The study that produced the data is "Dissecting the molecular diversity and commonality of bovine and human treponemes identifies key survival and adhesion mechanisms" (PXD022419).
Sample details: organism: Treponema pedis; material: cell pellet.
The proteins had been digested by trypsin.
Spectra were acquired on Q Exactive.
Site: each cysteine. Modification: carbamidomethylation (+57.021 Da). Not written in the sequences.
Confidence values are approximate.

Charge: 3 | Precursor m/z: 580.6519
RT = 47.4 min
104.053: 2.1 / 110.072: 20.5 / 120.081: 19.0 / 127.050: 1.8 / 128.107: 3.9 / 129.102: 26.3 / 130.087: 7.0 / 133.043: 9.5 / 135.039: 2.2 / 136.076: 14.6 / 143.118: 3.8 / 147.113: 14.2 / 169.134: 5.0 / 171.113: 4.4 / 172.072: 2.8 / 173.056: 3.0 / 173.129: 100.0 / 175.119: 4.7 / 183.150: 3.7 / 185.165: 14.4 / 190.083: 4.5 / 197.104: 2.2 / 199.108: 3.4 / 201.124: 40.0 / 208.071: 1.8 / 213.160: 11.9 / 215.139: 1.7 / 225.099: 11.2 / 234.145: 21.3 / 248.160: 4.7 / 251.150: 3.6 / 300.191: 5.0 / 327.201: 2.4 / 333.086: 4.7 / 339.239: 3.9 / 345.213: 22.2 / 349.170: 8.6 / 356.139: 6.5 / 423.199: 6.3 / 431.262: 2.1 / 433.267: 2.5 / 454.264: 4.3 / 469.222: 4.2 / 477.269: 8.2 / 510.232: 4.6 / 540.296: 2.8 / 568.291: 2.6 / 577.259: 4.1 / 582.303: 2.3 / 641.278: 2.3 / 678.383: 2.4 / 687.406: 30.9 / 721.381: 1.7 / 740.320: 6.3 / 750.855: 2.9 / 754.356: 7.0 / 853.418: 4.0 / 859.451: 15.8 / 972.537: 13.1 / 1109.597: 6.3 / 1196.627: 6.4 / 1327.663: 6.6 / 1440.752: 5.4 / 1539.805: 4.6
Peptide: SLVLMSHLGDPLKDSK
P(correct): 99%
Theoretical neutral mass: 1738.9288 Da
Mass error: +2.9 ppm
Intensity explained: 72%
Bonds covered: 12 of 15
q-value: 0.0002
Order taken from the database: S1-L2, G9-D10, P11-L12
Assignments: 147.113 = y1, 234.145 = y2, 349.170 = y3, 477.269 = y4, 687.406 = y6, 859.451 = y8, 972.537 = y9, 1109.597 = y10, 1196.627 = y11, 1327.663 = y12, 1440.752 = y13, 201.124 = b2, 300.191 = b3, 129.102 = y1-H2O, 130.087 = y1-NH3, 173.129 = a2, 143.118 = internal LG-CO, 171.113 = internal LG, 173.056 = internal GD, 185.165 = internal LV-CO, 197.104 = internal SH-CO, 213.160 = internal LV, 225.099 = internal SH, 251.150 = internal HL, 339.239 = internal PLK, 356.139 = internal MSH, 423.199 = internal HLGD, 454.264 = internal DPLK, 469.222 = internal LMSH, 104.053 = imm. M, 110.072 = imm. H